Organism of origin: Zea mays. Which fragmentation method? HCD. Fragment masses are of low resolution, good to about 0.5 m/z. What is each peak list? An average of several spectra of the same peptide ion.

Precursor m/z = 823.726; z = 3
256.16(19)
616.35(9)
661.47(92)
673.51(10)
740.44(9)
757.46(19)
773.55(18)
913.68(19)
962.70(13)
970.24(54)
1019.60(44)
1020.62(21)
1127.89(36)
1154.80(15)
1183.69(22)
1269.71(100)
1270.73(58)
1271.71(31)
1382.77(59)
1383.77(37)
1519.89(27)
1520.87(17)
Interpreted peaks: 661.47 [y5], 757.46 [y6-NH3], 970.24 [y16^2+], 1019.60 [y8], 1020.62 [y8 M+1], 1127.89 [y19^2+], 1183.69 [b12-NH3], 1269.71 [y10], 1270.73 [y10 M+1], 1382.77 [y11], 1383.77 [y11 M+1], 1519.89 [y12], 1520.87 [y12 M+1]
Possible sequences: {"GSADSLNSAFHLSYNMLLNQMR": "90%"}
Modifications: none
Calculated mass: 2468.1577 Da
Cleavages seen: 7 of 21
Residues the ladder does not order: G1-A3, D4-L6, N7-F10, S13-Y14, N15-L17, L18-R22